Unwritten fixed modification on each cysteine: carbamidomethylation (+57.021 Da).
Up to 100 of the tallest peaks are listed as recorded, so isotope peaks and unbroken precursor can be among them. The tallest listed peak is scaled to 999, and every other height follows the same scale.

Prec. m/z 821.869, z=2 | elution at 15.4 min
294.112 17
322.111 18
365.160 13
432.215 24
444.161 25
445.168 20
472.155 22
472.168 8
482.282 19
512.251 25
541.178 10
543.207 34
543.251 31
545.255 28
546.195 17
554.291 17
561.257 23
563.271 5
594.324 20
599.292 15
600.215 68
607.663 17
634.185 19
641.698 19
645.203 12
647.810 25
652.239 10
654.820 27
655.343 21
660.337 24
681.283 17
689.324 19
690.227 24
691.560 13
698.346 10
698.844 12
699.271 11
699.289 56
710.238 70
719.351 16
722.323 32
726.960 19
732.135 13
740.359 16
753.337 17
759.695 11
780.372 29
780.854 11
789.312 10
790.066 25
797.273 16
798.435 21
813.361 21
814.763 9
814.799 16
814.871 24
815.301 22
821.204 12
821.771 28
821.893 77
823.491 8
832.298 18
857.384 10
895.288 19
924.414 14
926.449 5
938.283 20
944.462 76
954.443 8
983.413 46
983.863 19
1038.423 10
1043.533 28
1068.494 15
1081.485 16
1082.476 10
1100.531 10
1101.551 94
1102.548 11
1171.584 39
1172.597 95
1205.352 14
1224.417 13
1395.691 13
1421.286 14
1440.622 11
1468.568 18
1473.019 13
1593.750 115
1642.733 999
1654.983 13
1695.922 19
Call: SCSHAGVFHVEGEAR
Estimated probability: 0.99
Formula: C68H103N23O23S; Theoretical neutral mass: 1641.7318 Da; Explained intensity: 52%; Bond coverage: 9 of 14; Measured neutral mass: 1641.723 Da
Assignments: prec 1642.73, y8 944.46, b6 600.22, b7 699.29, b9 983.41, y11 1171.58, b5 543.21, y5-18 543.25, y7-17 780.37, y9 1043.53, y12^2 654.82, y6 660.34, y4 432.22, y5 561.26, b4 472.16, prec-17^2 813.36, y13-18^2 689.32, b7-18 681.28, y13 1395.69, y13^2+i 698.84, y10 1100.53, y13^2 698.35, y8-18 926.45

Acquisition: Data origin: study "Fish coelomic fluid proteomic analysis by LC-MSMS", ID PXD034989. Enzyme: trypsin. Acquisition instrument: timsTOF Pro.